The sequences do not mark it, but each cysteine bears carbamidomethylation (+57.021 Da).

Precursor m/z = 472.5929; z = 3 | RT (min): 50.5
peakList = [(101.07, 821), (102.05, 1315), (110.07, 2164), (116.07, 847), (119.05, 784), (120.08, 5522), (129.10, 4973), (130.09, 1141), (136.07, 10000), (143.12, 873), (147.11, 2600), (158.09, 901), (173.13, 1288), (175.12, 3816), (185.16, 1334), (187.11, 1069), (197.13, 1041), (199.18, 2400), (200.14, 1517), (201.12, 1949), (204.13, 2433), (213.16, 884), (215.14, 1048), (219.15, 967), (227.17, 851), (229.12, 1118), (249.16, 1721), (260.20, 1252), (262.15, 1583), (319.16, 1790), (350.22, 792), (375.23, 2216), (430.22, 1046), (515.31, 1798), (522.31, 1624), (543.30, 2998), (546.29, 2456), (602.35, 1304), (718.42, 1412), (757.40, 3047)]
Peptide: RSWIVDLGAVN[+0.9840]GK
Conf.: high
Competing matches: none in contention
Calculated monoisotopic mass: 1414.7569 Da
Precursor mass error: +0.0 ppm
Matched intensity: 32%
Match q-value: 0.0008
Protein: Bicarbonate transporter-like transmembrane domain-containing protein (PTTT1_LOCUS30024, A0A8J9TQ35)
Position in protein: 240-252
Taxon: Phaeodactylum tricornutum
Measured neutral mass: 1414.757 Da
Residues whose order the peaks leave open: R1-W3, V5-D6, G8-V10
Identified fragments:
y1+	147.11
y2+	204.13
y3+	319.16
y6+	546.29
b3+	430.22
b4+	543.30
b6+	757.40
y1-H2O+	129.10
y1-NH3+	130.09
y2-NH3+	187.11
a4+	515.31

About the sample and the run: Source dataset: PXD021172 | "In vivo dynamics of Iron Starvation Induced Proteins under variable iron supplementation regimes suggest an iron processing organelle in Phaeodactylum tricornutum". Species: Phaeodactylum tricornutum. Sample conditions: material: cells. Digested with trypsin. Instrument of acquisition: Q Exactive Plus.